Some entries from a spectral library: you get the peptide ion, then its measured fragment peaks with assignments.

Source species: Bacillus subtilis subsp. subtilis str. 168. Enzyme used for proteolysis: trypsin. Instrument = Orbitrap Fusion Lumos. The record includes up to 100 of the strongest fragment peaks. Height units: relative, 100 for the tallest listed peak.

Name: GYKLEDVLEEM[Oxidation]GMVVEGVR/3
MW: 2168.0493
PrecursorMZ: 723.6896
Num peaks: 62
175.119 11 y1
176.984 4
178.280 100
178.285 15
183.987 3
190.571 4
221.204 4
245.021 4
270.560 4
277.086 4 internal EM[Oxidation]
286.140 6 internal VEG
312.303 4
331.209 11 y3
404.636 4
457.230 5 internal LEDV
460.252 15 y4
497.749 5
524.272 7 b9++
559.320 35 y5
562.270 5
574.258 4
584.905 4
588.794 5 b10++
633.274 4
658.388 43 y6
662.310 7 b11++
663.350 5
682.832 5 y12++
683.333 6 y12++ isotope
686.344 4
691.047 6
702.358 10 prec-CH4SO+++
706.344 6 b6
717.687 7 prec-H2O+++
718.346 10
729.987 4
734.781 4
756.340 7 b13++
805.408 15 b7
805.879 6 b14++
821.719 4
825.187 4
831.386 4
846.450 45 y8
852.399 5
854.402 6 y15++
855.911 11
861.737 4
911.744 4
918.493 17 b8
920.431 6
942.448 5
993.485 10 y9
1047.536 8 b9
1071.161 4
1122.525 6 y10
1123.529 6 y10 isotope
1176.573 7 b10
1189.547 6
1222.210 6
1312.637 4
1619.811 5
ID confidence: very strong

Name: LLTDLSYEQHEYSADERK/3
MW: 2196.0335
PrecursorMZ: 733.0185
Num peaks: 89
121.499 2
127.773 1
128.052 2
128.247 1
136.426 1
139.953 1
148.104 2
148.106 2
148.113 2
148.124 2
148.125 2
148.133 2
148.142 1
174.480 1
176.534 2
178.279 20
181.552 1
183.525 2
185.901 1
199.181 49 a2
201.123 2 internal LS
211.941 2
217.082 2 internal TD
227.170 3
227.175 31 b2
232.991 2
258.826 2
272.628 2
284.663 2
294.784 2
303.572 2
304.162 5
328.223 5 b3
330.166 4 internal LTD
352.548 2
358.588 2
379.362 2
387.535 2
406.819 2
425.239 2 b4-H2O
432.257 9 y3
443.250 7 b4
463.502 2
528.478 2
529.069 2
541.314 3
552.739 2
568.262 2
574.313 2
579.934 3
585.939 2
591.016 3
631.791 3 y10++
651.626 3
651.961 5
657.630 11 y16+++
684.316 2
689.656 6
690.349 3
695.325 5 y17+++
696.313 4 y11++
705.352 4 y6
714.863 2
723.874 2
727.016 30 prec-H2O+++
777.845 19 y12++
791.396 3
812.355 3 y13-H2O++
812.856 3 y13-H2O++ isotope
821.361 30 y13++
868.416 9 y7
877.904 16 y14++
921.894 4
935.416 23 y15++
976.934 5 y16-H2O++
977.434 7 y16-NH3++
985.941 100 y16++
990.928 2
997.460 5 y8
1006.416 2
1042.483 7 y17++
1042.985 12 y17++ isotope
1134.519 5 y9
1218.982 2
1229.469 2
1264.582 2
1267.385 2
1540.624 2
1836.647 2
ID confidence: very strong